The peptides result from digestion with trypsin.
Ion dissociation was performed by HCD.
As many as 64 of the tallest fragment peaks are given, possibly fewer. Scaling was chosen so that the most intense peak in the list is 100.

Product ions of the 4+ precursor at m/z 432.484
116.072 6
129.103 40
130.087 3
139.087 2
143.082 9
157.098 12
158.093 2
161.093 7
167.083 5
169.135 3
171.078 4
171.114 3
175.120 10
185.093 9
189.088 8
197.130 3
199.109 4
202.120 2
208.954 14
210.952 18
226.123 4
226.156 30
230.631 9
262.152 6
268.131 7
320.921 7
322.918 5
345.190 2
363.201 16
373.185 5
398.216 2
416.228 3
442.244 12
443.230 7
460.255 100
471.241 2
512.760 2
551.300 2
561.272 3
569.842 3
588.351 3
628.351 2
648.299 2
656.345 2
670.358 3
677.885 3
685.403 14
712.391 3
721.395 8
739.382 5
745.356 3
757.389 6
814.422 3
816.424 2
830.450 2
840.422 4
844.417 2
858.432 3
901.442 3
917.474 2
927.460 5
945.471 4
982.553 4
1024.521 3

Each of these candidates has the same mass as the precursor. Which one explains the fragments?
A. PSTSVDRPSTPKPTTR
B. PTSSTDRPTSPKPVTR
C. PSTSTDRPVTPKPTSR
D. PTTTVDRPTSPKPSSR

Answer C: PSTSTDRPVTPKPTSR.

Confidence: 99%
Peak identities: a2 at 157.098; y1-17 at 158.093; internal-ST-28 at 161.093; b2-18 at 167.083; internal-PV-28 at 169.135; internal-ST-18 at 171.078; internal-TP-28 at 171.114; y1 at 175.120; b2 at 185.093; internal-ST at 189.088; internal-PV at 197.130; internal-TP at 199.109; internal-PK at 226.156; y4^2 at 230.631; y2 at 262.152; b3-18 at 268.131; y3-18 at 345.190; y3 at 363.201; internal-TDR at 373.185; y4-18 at 442.244; y4-17 at 443.230; y4 at 460.255; b9^2 at 471.241; b10-18^2 at 512.760; y10^2 at 569.842; y5 at 588.351; y12^2 at 677.885; y6 at 685.403; y13-18^2 at 712.391; y13^2 at 721.395; b7 at 745.356; b10-18 at 1024.521